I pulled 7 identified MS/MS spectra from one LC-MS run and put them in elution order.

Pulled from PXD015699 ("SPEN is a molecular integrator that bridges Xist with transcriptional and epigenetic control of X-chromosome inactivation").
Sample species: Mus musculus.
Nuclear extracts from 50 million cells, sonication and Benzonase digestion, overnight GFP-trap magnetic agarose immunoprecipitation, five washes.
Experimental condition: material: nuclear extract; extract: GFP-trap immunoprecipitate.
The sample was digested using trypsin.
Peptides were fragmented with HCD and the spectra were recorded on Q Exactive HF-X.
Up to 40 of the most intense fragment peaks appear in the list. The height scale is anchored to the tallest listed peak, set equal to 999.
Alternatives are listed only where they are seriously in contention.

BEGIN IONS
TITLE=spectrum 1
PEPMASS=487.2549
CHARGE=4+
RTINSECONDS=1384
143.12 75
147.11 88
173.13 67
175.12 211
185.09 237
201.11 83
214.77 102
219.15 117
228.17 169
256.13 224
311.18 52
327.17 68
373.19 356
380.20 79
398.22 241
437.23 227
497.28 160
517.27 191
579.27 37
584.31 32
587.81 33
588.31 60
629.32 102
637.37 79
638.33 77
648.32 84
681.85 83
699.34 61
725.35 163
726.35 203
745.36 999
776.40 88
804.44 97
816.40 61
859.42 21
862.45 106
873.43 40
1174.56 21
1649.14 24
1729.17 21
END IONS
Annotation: y1 = 147.11, b3 = 311.18, b7-H2O^2+ = 327.17, b4-H2O = 380.20, b4 = 398.22, b5 = 497.28, b6 = 584.31, y9^2+ = 587.81, y10-H2O^2+ = 629.32, y10^2+ = 638.33, y11^2+ = 681.85, y12^2+ = 725.35
Ranked matches:
* RPGSVSSTDQERELKEK (confidence 90%)

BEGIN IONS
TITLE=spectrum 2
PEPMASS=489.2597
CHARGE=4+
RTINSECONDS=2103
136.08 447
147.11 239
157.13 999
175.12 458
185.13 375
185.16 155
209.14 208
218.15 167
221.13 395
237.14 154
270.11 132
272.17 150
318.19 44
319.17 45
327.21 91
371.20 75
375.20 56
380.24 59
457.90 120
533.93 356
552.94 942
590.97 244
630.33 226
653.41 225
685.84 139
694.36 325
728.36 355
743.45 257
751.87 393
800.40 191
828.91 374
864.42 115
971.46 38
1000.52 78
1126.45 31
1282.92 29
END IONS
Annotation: immonium Y = 136.08, a2 = 157.13, y1 = 175.12, b2 = 185.13, GPD internal = 270.11, y12^3+ = 533.93, y13^3+ = 552.94, y9^2+ = 630.33, y10-NH3^2+ = 685.84, y10^2+ = 694.36, y11^2+ = 751.87, y12^2+ = 800.40, y13^2+ = 828.91
Ranked matches:
* ALIGPDQKEYHRELER (confidence 90%)

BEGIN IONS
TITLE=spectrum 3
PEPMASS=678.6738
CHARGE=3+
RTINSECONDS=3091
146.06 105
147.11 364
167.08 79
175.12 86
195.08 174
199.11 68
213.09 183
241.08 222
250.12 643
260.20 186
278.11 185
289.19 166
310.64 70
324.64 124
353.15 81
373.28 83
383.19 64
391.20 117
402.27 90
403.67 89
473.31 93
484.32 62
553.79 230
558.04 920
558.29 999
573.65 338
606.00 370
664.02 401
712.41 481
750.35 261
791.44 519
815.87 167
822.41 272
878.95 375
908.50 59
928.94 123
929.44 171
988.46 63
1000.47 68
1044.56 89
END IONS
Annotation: y1 = 147.11, a2 = 250.12, b2 = 278.11, y3 = 289.19, b3 = 391.20, y4 = 402.27, y5 = 473.31, y14^2+ = 822.41, y15^2+ = 878.95
Ranked matches:
* NYLWREENAEQQALAAK (confidence 90%)

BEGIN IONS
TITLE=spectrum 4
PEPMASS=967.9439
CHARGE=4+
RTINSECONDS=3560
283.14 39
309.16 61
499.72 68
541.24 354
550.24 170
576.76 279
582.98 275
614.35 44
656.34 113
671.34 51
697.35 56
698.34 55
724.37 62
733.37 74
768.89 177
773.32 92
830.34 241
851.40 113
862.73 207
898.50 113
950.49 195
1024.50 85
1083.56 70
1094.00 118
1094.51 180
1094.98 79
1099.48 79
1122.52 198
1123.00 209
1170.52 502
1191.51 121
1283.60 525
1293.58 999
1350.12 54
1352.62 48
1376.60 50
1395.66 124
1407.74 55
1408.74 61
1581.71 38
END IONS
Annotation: PGQ internal = 283.14, b9^2+ = 499.72, b10-H2O^2+ = 541.24, b10^2+ = 550.24, b11-H2O^2+ = 576.76, y12^2+ = 698.34, b6 = 773.32, b7 = 830.34, y25^3+ = 862.73, y9 = 1024.50, y20^2+ = 1094.00, y20^2+ 13C = 1094.51, b10 = 1099.48, y21^2+ = 1122.52, b11 = 1170.52, b12 = 1283.60, y25^2+ = 1293.58, y26^2+ = 1350.12, y12 = 1395.66, y14 = 1581.71
Ranked matches:
* DRWDEAGPATALPSSAGPGQGHEADGQWATSEFREGK (confidence 90%)

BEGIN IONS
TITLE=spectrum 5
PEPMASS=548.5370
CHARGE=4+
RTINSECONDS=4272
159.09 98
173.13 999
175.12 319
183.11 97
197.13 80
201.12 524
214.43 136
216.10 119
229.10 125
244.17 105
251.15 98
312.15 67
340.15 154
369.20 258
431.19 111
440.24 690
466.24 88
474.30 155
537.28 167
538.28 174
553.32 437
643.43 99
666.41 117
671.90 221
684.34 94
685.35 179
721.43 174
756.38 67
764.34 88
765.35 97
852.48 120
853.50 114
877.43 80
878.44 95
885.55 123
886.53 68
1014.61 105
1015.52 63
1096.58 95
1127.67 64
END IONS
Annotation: y1 = 175.12, b2 = 229.10, y3 = 369.20, PFGE internal = 431.19, y4 = 440.24, y5 = 553.32, y6 = 666.41, y8 = 852.48, b8-H2O = 877.43, y10 = 1096.58
Ranked matches:
* NNETSVIHSLPFGELLAGHR (confidence 90%)

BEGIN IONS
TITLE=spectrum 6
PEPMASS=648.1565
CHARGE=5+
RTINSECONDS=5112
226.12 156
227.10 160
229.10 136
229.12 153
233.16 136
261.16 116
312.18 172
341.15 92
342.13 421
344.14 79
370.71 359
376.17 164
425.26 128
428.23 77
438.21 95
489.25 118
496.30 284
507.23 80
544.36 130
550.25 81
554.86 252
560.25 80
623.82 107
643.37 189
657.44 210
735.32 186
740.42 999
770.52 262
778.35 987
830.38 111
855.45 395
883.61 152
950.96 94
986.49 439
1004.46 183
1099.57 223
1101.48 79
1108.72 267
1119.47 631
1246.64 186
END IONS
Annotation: b2 = 229.12, b3 = 344.14, y4 = 544.36, y9^2+ = 554.86, y5 = 657.44, y6 = 770.52, y7 = 883.61, y9 = 1108.72
Ranked matches:
* DLDELSRYPEDKITPENLPQILLQLKR (confidence 90%)
Likely also present: FMRDVEPEDPMFLMDPFAIHR/4 at m/z 649.06, with y2 = 312.18, y3 = 425.26, y4 = 496.30, b4 = 550.25, y5 = 643.37, y6 = 740.42, b6 = 778.35, y7 = 855.45, y8 = 986.49, y9 = 1099.57, b9 = 1119.47, y10 = 1246.64

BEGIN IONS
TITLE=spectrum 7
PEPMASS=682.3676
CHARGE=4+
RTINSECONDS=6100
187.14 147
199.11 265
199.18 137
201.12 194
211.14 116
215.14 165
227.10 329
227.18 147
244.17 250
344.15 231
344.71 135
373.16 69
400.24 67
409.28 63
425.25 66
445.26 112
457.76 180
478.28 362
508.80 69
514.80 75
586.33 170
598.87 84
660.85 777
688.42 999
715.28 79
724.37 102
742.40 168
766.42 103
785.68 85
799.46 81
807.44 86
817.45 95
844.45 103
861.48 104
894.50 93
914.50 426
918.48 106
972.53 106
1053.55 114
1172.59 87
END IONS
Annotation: TL-CO internal = 187.14, EP-CO internal = 199.11, LL-CO internal = 199.18, PL internal = 211.14, TL internal = 215.14, EP internal = 227.10, LL internal = 227.18, y2 = 244.17, LDD internal = 344.15, y6^2+ = 344.71, PLPH internal = 445.26, y8^2+ = 457.76, y4 = 478.28, y6 = 688.42, b7 = 742.40, y7-H2O = 799.46, y7 = 817.45, y8 = 914.50, b10-H2O = 1053.55, y10 = 1172.59
Ranked matches:
* ATLDDLLDTLKLLEEEPEPLPHPK (confidence 90%)